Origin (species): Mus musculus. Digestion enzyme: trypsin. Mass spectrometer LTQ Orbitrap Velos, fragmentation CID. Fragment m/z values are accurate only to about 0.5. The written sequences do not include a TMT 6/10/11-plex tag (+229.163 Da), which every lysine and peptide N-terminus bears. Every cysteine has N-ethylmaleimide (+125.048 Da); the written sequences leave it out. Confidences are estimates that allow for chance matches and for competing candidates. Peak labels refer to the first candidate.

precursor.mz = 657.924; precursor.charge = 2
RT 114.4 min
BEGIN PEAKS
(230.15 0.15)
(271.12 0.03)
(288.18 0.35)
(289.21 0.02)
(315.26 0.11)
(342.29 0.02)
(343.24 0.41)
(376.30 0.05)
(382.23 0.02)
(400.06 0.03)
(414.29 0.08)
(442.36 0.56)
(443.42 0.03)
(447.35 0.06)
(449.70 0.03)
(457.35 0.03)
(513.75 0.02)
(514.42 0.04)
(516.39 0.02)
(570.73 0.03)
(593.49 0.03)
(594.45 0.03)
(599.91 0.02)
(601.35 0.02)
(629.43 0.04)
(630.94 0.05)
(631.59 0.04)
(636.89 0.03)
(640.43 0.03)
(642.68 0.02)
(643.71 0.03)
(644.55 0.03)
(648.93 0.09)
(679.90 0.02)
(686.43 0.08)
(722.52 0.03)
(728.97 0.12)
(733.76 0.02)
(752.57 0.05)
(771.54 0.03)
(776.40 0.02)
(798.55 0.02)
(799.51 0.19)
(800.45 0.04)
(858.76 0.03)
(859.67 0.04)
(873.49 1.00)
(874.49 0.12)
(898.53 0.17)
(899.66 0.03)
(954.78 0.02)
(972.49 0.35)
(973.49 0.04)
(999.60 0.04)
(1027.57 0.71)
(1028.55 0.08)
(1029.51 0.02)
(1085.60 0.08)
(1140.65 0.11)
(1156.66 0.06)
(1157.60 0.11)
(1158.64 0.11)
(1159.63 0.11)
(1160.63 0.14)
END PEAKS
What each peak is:
271.12 y2-NH3+
288.18 y2+
315.26 a1+
343.24 b1+
414.29 a2+
442.36 b2+
443.42 b2+ M+1
516.39 y4+
629.43 y5+
648.93 parent-H2O++
686.43 b4+
771.54 a5+
776.40 y6+
799.51 b5+
800.45 b5+ M+1
873.49 y7+
874.49 y7+ M+1
898.53 b6+
899.66 b6+ M+1
972.49 y8+
973.49 y8+ M+1
999.60 a7+
1027.57 b7+
1028.55 b7+ M+1
1140.65 b8+
Candidates, best first: {"LVPFLVELR": "99%"}
Chemical formula: C61[13C]4H108N13[15N]O14
Calculated mass: 1313.8274 Da
Intensity explained: 72%
Bonds covered: 8 of 8
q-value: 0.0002
Stretches of unproven order: none